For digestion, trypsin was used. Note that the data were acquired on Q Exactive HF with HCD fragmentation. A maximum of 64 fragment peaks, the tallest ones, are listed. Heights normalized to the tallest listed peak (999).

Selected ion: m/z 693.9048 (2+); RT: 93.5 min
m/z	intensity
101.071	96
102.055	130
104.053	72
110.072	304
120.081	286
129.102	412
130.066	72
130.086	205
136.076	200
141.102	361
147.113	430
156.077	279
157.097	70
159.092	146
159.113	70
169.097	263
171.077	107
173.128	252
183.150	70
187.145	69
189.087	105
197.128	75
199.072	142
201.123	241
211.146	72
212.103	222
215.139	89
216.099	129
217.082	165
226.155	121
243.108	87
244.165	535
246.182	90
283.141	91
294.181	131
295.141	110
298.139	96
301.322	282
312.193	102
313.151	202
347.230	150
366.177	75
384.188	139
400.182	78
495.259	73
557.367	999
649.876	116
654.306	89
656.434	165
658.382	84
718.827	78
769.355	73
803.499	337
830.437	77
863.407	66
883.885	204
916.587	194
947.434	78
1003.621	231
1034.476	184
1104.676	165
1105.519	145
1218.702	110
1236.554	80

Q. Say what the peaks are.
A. 147.113 is y1 +K, 246.182 is y2 +V, 347.230 is y3 +T, 557.367 is y5 +PL, 656.434 is y6 +V, 803.499 is y7 +F, 916.587 is y8 +L, 1003.621 is y9 +S, 1104.676 is y10 +T, 1218.702 is y11 +N, 658.382 is y12²⁺ +P, 169.097 is b2 +AP, 283.141 is b3 +N, 384.188 is b4 +T, 830.437 is b8, 129.102 is y1-H2O, 130.086 is y1-NH3, 649.876 is y12-NH3²⁺, 366.177 is b4-H2O, 141.102 is a2, 171.077 is int TS-H2O, 173.128 is int SL-CO, 183.150 is int PL-CO, 187.145 is int LT-CO, 189.087 is int TS, 197.128 is int VP, 201.123 is int SL, 211.146 is int PL, 212.103 is int PN, 215.139 is int LT, 216.099 is int NT, 294.181 is int PLT-H2O, 295.141 is int PNT-H2O, 312.193 is int PLT, 313.151 is int PNT, 400.182 is int PNTS, 120.081 is imm F

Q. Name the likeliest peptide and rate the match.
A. APNTSLFVPLTVK, probability 0.99